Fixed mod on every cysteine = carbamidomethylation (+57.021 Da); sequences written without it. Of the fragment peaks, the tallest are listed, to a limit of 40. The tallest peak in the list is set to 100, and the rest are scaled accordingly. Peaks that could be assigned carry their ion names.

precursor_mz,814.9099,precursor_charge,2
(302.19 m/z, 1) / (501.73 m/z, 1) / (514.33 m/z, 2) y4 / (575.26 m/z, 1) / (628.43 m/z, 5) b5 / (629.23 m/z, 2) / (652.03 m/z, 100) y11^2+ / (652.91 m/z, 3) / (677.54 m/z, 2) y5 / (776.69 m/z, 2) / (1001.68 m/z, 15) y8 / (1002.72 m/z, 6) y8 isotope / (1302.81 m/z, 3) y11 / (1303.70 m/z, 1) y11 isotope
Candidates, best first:
  YYPGFPQVYEPLR (confidence 99%)
Calculated monoisotopic mass: 1627.8035 Da | Mass error: +1.1 ppm | Cleavages seen: 4 of 12 | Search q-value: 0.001 | Protein match: Inosineuridine preferring nucleoside hydrolase family protein (ACA1_101060, L8GG65) | Cleavage: one end was not made by the enzyme

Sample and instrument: The sample under study is from Acanthamoeba castellanii. Recorded for this sample: strain: ATCC 30010; material: extracellular vesicles from culture supernatant; medium: PYG medium (proteose peptone yeast extract glucose); extract: exosome-like vesicle protein, trypsin digest, desalted. The sample was digested using trypsin. Run on LTQ Orbitrap, fragmented with CID. Expect fragment mass errors of up to 0.5 m/z.